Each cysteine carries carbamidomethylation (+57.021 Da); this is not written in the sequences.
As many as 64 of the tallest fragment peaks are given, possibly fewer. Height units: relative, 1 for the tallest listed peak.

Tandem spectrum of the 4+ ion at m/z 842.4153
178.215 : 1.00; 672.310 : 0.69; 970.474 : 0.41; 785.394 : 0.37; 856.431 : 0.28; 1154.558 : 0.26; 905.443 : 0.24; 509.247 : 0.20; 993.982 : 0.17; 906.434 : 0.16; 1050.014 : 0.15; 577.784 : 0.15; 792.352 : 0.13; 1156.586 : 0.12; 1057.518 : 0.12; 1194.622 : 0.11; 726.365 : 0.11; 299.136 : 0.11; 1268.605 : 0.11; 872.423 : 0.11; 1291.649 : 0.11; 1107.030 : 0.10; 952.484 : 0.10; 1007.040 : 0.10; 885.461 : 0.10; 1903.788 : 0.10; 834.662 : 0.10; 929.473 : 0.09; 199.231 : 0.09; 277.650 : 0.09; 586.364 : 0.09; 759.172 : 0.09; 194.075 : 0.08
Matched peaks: y4 509.247, y5 +Y 672.310, y6 +I 785.394, y7 +A 856.431, y8 +N 970.474, y10 +PS 1154.558, y10^2+ 577.784, y11 +N 1268.605, b7 792.352, b8 +I 905.443, b14^2+ 872.423, internal NPS 299.136
First choice: AKDYENAIK[+114.0429]FYSQAIELNPSNAIYYGNR (90%)
Elemental formula: C151H224N40O48; Calculated mass: 3365.6317 Da; Backbone bonds with an ion: 10 of 27; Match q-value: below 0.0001; From protein: Serine/threonine-protein phosphatase 5 (PPP5C, P53041); Position in protein: 41-68; Species: Homo sapiens; Order taken from the database: A1-A7, K9-A14, I15-L17, P19-S20, Y25-R28

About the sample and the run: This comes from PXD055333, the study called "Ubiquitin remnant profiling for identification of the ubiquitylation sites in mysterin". The sample was taken from Homo sapiens. Recorded for this sample: strain: HEK293T; material: cells; genotype: mysterin RING finger mutant (H4014N) overexpression; extract: K-ε-GG ubiquitin remnant peptide enrichment. The enzyme used for digestion was trypsin. Spectra were acquired by HCD fragmentation; the instrument was Orbitrap Fusion Lumos.